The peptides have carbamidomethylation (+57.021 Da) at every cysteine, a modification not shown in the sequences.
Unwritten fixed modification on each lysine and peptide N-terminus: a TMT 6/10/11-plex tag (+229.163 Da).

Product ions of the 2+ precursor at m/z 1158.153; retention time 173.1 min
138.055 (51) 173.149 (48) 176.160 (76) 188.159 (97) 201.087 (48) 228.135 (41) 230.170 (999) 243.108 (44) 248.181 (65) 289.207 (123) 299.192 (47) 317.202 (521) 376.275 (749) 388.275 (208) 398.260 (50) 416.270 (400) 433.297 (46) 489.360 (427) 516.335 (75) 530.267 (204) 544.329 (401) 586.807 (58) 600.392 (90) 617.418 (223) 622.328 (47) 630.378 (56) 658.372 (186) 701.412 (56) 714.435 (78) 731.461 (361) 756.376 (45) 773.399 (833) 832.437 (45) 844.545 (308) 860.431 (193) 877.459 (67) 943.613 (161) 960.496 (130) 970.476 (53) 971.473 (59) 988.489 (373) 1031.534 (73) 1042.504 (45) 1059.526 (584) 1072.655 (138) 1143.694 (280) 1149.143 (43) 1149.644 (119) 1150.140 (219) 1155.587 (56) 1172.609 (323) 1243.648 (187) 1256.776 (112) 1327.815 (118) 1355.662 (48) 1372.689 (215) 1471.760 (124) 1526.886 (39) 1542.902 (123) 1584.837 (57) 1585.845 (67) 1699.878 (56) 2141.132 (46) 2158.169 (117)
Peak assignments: y1 at 376.28; y2 at 489.36; y3 at 617.42; y4 at 731.46; y5 at 844.55; y6 at 943.61; y7 at 1072.66; y8 at 1143.69; y9 at 1256.78; y10 at 1327.82; y12 at 1542.90; b1 at 317.20; b2 at 416.27; b3 at 544.33; b4 at 658.37; b5 at 773.40; b6 at 860.43; b7 at 988.49; b8 at 1059.53; b9 at 1172.61; b10 at 1243.65; b11 at 1372.69; b12 at 1471.76; b13 at 1584.84; y3-17 at 600.39; y4-17 at 714.44; b2-18 at 398.26; b5-17 at 756.38; b7-18 at 970.48; b8-17 at 1042.50; b9-17 at 1155.59; b11-17 at 1355.66; a1 at 289.21; a2 at 388.28; a3 at 516.34; a4 at 630.38; a6 at 832.44; a7 at 960.50; a8 at 1031.53; parent-18^2 at 1149.14; parent-17^2 at 1149.64; AE internal at 201.09; VQ internal at 228.14; QN internal at 243.11; intact tag at 230.17; b7-18+i at 971.47; parent-17^2+i at 1150.14; b13+i at 1585.85
Peptide call: SVQNDSQAIAEVLNQLK 99%
Mods: only the fixed ones
Chemical formula: C94[13C]8H173N25[15N]2O33
Calculated monoisotopic mass: 2314.2898 Da
Explained intensity: 90%
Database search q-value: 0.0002
Protein: Desmoplakin (DSP, P15924)
Protein positions: 711-727
Neutral mass: 2314.291 Da
Residues whose order the peaks leave open: none

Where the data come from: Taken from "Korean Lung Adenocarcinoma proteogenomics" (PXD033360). Sample: Homo sapiens. The sample: material: lung tissue; clinical group: never-smoker lung adenocarcinoma without EGFR or ALK alteration; extract: tryptic peptides, high-pH reversed-phase fraction, global proteome; fraction: 1. The proteins underwent trypsin digestion. Mass spectrometer: Q Exactive. Fragmentation method: HCD.